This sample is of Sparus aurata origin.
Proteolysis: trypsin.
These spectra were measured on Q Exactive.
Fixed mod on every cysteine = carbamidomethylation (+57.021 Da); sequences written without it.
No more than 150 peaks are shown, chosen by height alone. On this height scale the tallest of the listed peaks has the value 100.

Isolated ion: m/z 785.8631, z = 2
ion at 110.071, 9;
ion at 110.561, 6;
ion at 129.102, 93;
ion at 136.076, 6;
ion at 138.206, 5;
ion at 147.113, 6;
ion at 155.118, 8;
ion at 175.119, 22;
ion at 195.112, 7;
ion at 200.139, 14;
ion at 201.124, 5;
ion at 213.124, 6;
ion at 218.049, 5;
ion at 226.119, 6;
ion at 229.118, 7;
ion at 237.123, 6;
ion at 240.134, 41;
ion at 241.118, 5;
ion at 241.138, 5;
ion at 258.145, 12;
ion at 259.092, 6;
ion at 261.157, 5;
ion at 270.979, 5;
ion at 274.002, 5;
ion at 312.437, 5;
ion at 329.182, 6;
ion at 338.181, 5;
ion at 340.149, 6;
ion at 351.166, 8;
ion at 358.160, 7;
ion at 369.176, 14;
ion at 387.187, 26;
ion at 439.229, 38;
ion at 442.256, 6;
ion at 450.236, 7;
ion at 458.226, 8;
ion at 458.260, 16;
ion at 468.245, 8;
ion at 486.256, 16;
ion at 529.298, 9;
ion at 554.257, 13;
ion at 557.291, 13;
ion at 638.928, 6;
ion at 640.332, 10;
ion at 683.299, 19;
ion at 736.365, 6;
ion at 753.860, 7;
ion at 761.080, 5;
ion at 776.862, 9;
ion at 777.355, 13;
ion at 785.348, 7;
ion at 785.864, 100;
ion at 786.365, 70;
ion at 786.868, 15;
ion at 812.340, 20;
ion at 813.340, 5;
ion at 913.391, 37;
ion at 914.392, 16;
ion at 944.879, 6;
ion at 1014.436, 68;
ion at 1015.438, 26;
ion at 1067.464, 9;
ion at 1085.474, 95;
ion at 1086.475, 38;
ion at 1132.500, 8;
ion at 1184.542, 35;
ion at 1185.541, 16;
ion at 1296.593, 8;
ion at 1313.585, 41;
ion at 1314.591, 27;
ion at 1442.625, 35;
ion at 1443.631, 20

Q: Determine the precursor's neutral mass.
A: With 1.00728 as the proton mass, (m/z − 1.00728) × 2 = 1569.712 Da.

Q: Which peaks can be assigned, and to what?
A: y1 = 175.119, y2 = 338.181, y3 = 439.229, y4 = 554.257, y5 = 683.299, y6 = 812.340, y7 = 913.391, y8 = 1014.436, y9 = 1085.474, y10 = 1184.542, y11 = 1313.585, y12 = 1442.625, b2 = 258.145, b3 = 387.187, b4 = 486.256, b5 = 557.291, b10 = 1132.500, y9-H2O = 1067.464, b2-H2O = 240.134, b2-NH3 = 241.118, b3-H2O = 369.176, b4-H2O = 468.245, b6-H2O = 640.332, a4 = 458.260, a5 = 529.298, p-H2O 2+ = 776.862, p-NH3 2+ = 777.355, p 2+ = 785.864, int(EV-CO) = 201.124, int(EV) = 229.118, int(EE) = 259.092, int(EEV-H2O) = 340.149, int(EEV) = 358.160, imm(Y) = 136.076, b2-H2O M+1 = 241.138, p 2+ M+1 = 786.365, p 2+ M+2 = 786.868, y6 M+1 = 813.340, y7 M+1 = 914.392, y8 M+1 = 1015.438, y9 M+1 = 1086.475, y10 M+1 = 1185.541, y11 M+1 = 1314.591, y12 M+1 = 1443.631

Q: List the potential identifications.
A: KEEVATTEEDTYR
Probability: 99%